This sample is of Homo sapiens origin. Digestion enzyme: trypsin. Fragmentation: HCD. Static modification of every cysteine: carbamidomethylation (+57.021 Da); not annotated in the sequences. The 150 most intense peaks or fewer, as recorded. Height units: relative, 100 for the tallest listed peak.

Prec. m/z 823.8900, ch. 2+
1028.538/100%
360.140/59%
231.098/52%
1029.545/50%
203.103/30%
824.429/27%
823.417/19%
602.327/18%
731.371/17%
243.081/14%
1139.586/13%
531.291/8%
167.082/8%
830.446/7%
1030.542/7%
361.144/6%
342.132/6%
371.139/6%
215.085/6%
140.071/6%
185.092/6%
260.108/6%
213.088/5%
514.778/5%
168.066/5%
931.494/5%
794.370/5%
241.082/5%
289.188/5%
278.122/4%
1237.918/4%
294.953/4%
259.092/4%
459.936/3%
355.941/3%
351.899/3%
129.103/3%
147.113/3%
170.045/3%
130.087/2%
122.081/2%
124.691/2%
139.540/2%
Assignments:
147.113 → y1
289.188 → y3
531.291 → y5
602.327 → y6
731.371 → y7
830.446 → y8
931.494 → y9
1028.538 → y10
514.778 → y10++
231.098 → b2
360.140 → b3
129.103 → y1-H2O
130.087 → y1-NH3
1139.586 → y11-NH3
213.088 → b2-H2O
342.132 → b3-H2O
203.103 → a2
241.082 → internal EE-H2O
259.092 → internal EE
260.108 → internal MQ
361.144 → b3 13C
1029.545 → y10 13C
1030.542 → y10 13C2
Suggested sequence: TEEMQPTVEANQAAK
Assignment confidence: confident, 99%
Taxon: Homo sapiens
Neutral mass: 1645.765 Da
Order not shown by the fragments: T1-E2, M4-Q5, N11-Q12